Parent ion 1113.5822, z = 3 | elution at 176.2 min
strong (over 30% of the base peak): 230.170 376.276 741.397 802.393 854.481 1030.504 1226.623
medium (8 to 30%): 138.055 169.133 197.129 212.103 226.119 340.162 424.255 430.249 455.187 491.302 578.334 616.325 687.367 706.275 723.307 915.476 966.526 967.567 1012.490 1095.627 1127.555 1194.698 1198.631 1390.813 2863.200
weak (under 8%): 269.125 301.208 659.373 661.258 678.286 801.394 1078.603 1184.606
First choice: [TMT6plex]-AEWADIDPVPQNDGPNPVVQIIYSDK[TMT6plex] (0.99)
Formula: C145[13C]8H234N34[15N]2O47 | Theoretical neutral mass: 3337.7236 Da | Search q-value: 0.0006 | From protein: Protein farnesyltransferase/geranylgeranyltransferase type-1 subunit alpha (FNTA, P49354) | Residues: 70-95 | Organism: Homo sapiens | Stretches of unproven order: P10-N16, P17-V18
Labelled peaks: 802.393 = b5, 1030.504 = b7, 376.276 = y1, 1226.623 = b9, 854.481 = y5, 741.397 = y4, 230.170 = tag ion, 915.476 = b6, 578.334 = y3, 430.249 = b2, 1095.627 = y7, 1194.698 = y8, 1390.813 = y10, 967.567 = y6, 455.187 = internal PQND, 687.367 = b4, 616.325 = b3, 226.119 = internal PQ, 1127.555 = b8, 1012.490 = b7-H2O, 491.302 = y2, 197.129 = internal PV, 169.133 = internal PV-CO, 212.103 = internal PN, 1198.631 = a9, 424.255 = internal PVVQ, 340.162 = internal PQN, 301.208 = b1, 1078.603 = y7-NH3, 269.125 = internal GPN, 659.373 = a4

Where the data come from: Sampled organism(s): Homo sapiens. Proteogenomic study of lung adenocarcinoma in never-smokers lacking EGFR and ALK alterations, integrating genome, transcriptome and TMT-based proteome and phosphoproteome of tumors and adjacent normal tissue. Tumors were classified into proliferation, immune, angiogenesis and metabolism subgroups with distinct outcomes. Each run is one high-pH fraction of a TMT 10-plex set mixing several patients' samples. Recorded for this sample: material: lung tissue; clinical group: never-smoker lung adenocarcinoma without EGFR or ALK alteration; extract: tryptic peptides, high-pH reversed-phase fraction, global proteome; fraction: 9. Protease: trypsin. Spectra were acquired by HCD fragmentation; the instrument was Q Exactive.